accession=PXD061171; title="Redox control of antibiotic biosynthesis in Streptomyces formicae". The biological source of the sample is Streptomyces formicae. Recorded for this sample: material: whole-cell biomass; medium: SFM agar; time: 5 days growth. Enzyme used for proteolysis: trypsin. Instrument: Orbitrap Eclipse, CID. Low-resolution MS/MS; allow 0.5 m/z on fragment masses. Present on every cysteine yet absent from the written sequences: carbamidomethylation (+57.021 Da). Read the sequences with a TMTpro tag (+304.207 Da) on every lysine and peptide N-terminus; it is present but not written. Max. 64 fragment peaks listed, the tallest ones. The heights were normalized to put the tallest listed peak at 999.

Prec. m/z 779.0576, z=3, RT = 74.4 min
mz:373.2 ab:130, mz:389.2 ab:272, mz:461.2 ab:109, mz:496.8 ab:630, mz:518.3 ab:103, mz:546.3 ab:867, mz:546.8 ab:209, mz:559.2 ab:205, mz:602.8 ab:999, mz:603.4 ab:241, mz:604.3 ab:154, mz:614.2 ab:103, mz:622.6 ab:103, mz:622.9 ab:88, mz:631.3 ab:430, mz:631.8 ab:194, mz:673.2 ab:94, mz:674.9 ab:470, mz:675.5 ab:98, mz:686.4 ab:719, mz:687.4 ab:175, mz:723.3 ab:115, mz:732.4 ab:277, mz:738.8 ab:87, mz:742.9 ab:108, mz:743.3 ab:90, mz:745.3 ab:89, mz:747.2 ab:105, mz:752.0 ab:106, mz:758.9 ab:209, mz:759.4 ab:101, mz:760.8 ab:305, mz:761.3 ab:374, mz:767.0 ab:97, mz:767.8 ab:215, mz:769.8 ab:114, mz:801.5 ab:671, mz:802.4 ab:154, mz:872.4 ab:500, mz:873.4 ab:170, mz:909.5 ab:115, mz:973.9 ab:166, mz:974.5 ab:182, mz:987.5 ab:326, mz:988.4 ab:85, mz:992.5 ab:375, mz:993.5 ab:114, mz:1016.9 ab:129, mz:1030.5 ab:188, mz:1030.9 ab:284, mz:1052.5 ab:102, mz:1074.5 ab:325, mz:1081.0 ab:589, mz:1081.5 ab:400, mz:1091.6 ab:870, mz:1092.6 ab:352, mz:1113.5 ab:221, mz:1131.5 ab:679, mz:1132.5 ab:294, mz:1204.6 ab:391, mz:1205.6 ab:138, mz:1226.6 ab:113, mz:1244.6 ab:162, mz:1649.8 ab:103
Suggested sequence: ADLSDDAVLGSDADPAELTR - secure
Mods: only the fixed ones
Elemental formula: C91[13C]7H160N24[15N]2O39
Calculated monoisotopic mass: 2334.1512 Da
Precursor error: -0.1 ppm
Backbone bonds with an ion: 13 of 19
Observed mass: 2334.151 Da
Residues whose order the peaks leave open: A1-D6, P15-A16
Identified fragments: [(389.2, "y3"), (461.2, "b6++"), (496.8, "b7++"), (518.3, "y4"), (546.3, "b8++"), (602.8, "b9++"), (622.9, "y12++"), (631.3, "b10++"), (674.9, "b11++"), (686.4, "y6"), (687.4, "y6 M+1"), (723.3, "b12-H2O++"), (732.4, "b12++"), (758.9, "b13-H2O++"), (767.8, "b13++"), (801.5, "y7"), (802.4, "y7 M+1"), (872.4, "y8"), (873.4, "y8 M+1"), (909.5, "b16++"), (973.9, "b17++"), (987.5, "y9"), (988.4, "y9 M+1"), (992.5, "b7"), (993.5, "b7 M+1"), (1030.9, "b18++"), (1074.5, "y10"), (1081.0, "b19++"), (1091.6, "b8"), (1092.6, "b8 M+1"), (1113.5, "y11-H2O"), (1131.5, "y11"), (1132.5, "y11 M+1"), (1204.6, "b9"), (1205.6, "b9 M+1"), (1226.6, "y12-H2O"), (1244.6, "y12"), (1649.8, "b14")]